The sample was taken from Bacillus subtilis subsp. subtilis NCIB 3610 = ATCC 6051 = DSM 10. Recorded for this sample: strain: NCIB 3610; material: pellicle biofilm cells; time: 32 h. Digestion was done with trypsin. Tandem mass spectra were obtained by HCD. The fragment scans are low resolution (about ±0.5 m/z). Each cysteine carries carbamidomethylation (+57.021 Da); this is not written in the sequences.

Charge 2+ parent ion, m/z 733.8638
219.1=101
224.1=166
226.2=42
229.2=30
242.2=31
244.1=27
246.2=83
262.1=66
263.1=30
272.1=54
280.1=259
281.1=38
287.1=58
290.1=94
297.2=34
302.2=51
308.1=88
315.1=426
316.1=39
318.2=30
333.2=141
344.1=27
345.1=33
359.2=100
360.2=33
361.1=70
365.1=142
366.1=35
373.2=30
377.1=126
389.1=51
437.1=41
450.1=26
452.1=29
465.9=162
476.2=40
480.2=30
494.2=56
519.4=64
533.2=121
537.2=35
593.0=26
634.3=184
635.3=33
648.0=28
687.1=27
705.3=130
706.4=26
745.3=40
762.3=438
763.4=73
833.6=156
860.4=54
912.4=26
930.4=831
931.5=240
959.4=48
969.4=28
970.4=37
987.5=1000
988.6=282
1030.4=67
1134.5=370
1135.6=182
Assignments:
| m/z | ion |
|---|---|
| 219.1 | b2 |
| 359.2 | y3 |
| 290.1 | b3 |
| 246.2 | y2 |
| 1030.4 | y9 |
| 262.1 | a3 |
| 860.4 | y7 |
| 272.1 | b3-H2O |
| 959.4 | y8 |
| 437.1 | b4 |
| 745.3 | y6 |
| 360.2 | y3 isotope |
| 373.2 | y6++ |
| 229.2 | y2-NH3 |
Match: AFAM(ox)AVDQEEIVK, probability 90%
Modified residues: oxidation on M4; Precursor error: +0.5 ppm; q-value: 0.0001; From protein: Dipeptide-binding protein DppE (dppE, P26906); Position in protein: 318-330; Precursor neutral mass: 1465.713 Da; Residues whose order the peaks leave open: A1-F2, Q8-E10, V12-K13